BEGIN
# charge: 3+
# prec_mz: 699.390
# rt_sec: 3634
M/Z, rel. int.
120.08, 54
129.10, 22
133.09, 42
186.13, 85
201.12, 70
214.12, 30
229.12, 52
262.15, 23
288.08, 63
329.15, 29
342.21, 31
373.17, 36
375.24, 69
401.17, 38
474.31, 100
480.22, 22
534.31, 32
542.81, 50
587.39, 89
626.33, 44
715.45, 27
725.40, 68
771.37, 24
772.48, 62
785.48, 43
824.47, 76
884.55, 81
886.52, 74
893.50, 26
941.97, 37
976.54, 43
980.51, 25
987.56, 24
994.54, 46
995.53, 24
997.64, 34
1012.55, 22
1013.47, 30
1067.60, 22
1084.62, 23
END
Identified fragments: y(2) +SR 262.15, y(3) +L 375.24, y(4) +V 474.31, y(5) +L 587.39, y(6) +Q 715.45, y(7) +G 772.48, y(8) +N 886.52, y(9) +T 987.56, y(10) +P 1084.62, y(10)++ 542.81, b(2) +DL 229.12, b(3) +L 342.21, b(5) +FH 626.33, b(6) +V 725.40, b(7) +V 824.47, b(9) +ST 1012.55, y(10)-NH3 1067.60, b(8)-H2O 893.50, b(9)-H2O 994.54, a(2) 201.12, immonium F 120.08
Interpretation: DLLFHVVSTPTNGQLVLSR
Match probability: 90%
Not ruled out: none close
PTMs: none; Molecular formula: C94H154N26O28; Theoretical neutral mass: 2095.1426 Da; Observed mass: 2095.148 Da

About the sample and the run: Sample organism: Homo sapiens. Acquired with HCD fragmentation.